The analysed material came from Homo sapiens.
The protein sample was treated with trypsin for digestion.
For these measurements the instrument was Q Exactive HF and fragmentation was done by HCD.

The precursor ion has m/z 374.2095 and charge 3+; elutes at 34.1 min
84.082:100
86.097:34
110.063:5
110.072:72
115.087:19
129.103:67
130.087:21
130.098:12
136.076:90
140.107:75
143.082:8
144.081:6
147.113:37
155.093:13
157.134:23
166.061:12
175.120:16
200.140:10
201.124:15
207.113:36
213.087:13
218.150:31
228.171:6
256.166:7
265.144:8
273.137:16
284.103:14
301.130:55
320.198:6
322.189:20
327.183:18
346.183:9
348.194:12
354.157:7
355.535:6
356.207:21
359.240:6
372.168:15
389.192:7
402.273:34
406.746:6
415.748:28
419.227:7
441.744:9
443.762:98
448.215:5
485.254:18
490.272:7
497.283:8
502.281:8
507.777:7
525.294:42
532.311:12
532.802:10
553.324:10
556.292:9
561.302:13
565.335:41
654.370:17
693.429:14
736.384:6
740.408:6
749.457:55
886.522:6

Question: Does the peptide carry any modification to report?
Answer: Yes, specifically propionylation on K4 and propionylation on K6.

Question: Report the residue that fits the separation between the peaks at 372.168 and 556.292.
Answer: Difference 184.124, in line with lysine (K) with propionylation (residue mass 184.121).

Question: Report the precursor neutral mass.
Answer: 1119.607 Da = 3 × (m/z − 1.00728).

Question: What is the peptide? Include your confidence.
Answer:
1. AYHK[Propionyl]YK[Propionyl]AK: 90%

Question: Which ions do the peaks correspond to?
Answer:
K-NH3 immonium 84.082
y6++ 443.762
Y immonium 136.076
H immonium 110.072
y1-H2O 129.103
internal YH 301.130
y5 749.457
y7++ 525.294
y4 565.335
y1 147.113
a2 207.113
y3 402.273
y2 218.150
y1-NH3 130.087
internal HK[Propionyl] 322.189
internal YHK[Propionyl] 485.254
internal YH-CO 273.137
b3 372.168
y2-NH3 201.124
internal K[Propionyl]YK[Propionyl] 532.311
internal K[Propionyl]Y 348.194
y2-H2O 200.140
b4 556.292
b3-H2O 354.157
internal K[Propionyl]A 256.166
internal YK[Propionyl]A 419.227
internal K[Propionyl]Y-CO 320.198
internal K[Propionyl]A-CO 228.171
y6 886.522